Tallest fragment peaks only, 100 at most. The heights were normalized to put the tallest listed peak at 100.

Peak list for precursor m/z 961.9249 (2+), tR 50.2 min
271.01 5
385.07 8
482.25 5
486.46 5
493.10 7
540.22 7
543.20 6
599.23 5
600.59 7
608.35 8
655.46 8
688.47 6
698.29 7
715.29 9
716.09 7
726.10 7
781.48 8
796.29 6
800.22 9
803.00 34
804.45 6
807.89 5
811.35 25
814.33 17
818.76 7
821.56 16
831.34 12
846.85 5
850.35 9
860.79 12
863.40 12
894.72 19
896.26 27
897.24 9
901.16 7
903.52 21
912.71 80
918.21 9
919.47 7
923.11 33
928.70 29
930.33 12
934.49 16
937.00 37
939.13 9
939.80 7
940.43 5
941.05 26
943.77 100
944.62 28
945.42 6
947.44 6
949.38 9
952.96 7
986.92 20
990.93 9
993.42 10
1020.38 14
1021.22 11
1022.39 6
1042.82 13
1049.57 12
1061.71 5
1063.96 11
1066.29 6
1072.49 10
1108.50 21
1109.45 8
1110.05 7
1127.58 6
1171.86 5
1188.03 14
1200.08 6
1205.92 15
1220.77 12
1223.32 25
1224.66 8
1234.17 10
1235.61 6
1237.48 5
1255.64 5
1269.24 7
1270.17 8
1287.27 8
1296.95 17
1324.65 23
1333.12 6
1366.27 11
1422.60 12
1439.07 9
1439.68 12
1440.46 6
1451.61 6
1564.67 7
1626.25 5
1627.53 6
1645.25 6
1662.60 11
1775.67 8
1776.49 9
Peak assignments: 486.46 -> y4+, 688.47 -> y6+, 934.49 -> y8+, 1108.50 -> y10+, 1223.32 -> y11+, 1324.65 -> y12+, 1439.68 -> y13+, 918.21 -> y16++, 814.33 -> b7+, 901.16 -> b8+, 1234.17 -> b11+, 1662.60 -> b15+, 1775.67 -> b16+, 1422.60 -> y13-NH3+, 811.35 -> y15-H3PO4++, 385.07 -> b4-H3PO4+, 796.29 -> b7-H2O+, 1237.48 -> b12-H3PO4+, 1451.61 -> b14-H3PO4+, 1564.67 -> b15-H3PO4+, 803.00 -> b8-H3PO4+ or y7+, 912.71 -> parent-H3PO4++, 1109.45 -> y10+ iso1, 1776.49 -> b16+ iso1
ID: SDS(ph)LDTDSSMDTTLILK via the M+1 peak, 0.80 or S(ph)DSLDTDSSMDTTLILK via the M+1 peak, 0.20
These differ only in where the modification sits.
Organism: Mus musculus; Precursor neutral mass: 1921.835 Da (M+1 peak)

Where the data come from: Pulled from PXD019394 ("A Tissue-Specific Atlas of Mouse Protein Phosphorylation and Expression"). Material from Mus musculus was analysed. Experimental condition: run type: fraction series; material: testis; extract: phosphopeptides, SCX-IMAC enrichment; fraction: 3. Digestion: trypsin. Instrument used: LTQ Orbitrap. Fragmentation used: CID. Fragments were measured at unit resolution, so match them within 0.5 m/z.